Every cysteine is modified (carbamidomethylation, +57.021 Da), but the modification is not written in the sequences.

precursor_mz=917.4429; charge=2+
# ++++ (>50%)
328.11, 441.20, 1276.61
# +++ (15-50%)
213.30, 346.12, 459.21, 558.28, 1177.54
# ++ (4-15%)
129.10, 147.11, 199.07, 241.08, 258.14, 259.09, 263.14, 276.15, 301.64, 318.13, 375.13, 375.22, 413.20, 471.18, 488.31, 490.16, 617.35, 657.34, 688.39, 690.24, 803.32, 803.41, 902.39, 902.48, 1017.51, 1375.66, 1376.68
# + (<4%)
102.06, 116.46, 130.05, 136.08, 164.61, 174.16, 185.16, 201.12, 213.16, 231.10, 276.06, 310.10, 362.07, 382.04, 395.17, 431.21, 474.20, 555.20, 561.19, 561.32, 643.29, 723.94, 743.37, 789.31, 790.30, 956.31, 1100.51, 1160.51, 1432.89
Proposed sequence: [Acetyl]-SESLVVCDVDAELVEK [99%]
Chemical formula: C77H128N18O31S
Precursor error: -0.1 ppm
Share of listed intensity explained: 82%
Residues the ladder does not order: none
Fragment ions:
- 102.06: a1
- 129.10: y1-H2O
- 130.05: b1
- 147.11: y1
- 185.16: int(LV-CO)
- 201.12: int(SL)
- 213.16: int(LV)
- 231.10: a2
- 241.08: b2-H2O
- 258.14: y2-H2O
- 259.09: b2
- 276.06: int(CD)
- 276.15: y2
- 318.13: a3
- 328.11: b3-H2O
- 346.12: b3
- 375.13: int(VCD)
- 375.22: y3
- 431.21: a4
- 441.20: b4-H2O
- 459.21: b4
- 474.20: int(VVCD)
- 488.31: y4
- 490.16: int(CDVD)
- 558.28: b5
- 617.35: y5
- 657.34: b6
- 688.39: y6
- 803.41: y7
- 902.48: y8
- 1017.51: y9
- 1160.51: y10-NH3
- 1177.54: y10
- 1276.61: y11
- 1375.66: y12
- 1376.68: y12 iso1

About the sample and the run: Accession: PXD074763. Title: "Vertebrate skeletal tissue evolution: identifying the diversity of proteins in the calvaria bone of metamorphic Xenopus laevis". This one is from Xenopus laevis. Stage NF60 calvaria cleaned with collagenase/trypsin and dried, chondroitinase-treated, then extracted sequentially with 4 M guanidine (E1) and 0.5 M EDTA (E2). SP3 cleanup and trypsin digestion, reversed-phase nanoLC on UltiMate 3000 with Q Exactive HF-X, HCD. Experimental condition: material: calvaria bone (frontoparietal); time: stage NF60 (metamorphic tadpole). The protein sample was treated with trypsin for digestion. The peptides were measured on Q Exactive HF-X. Fragments with a clear isotope pattern were recalculated as singly charged ions.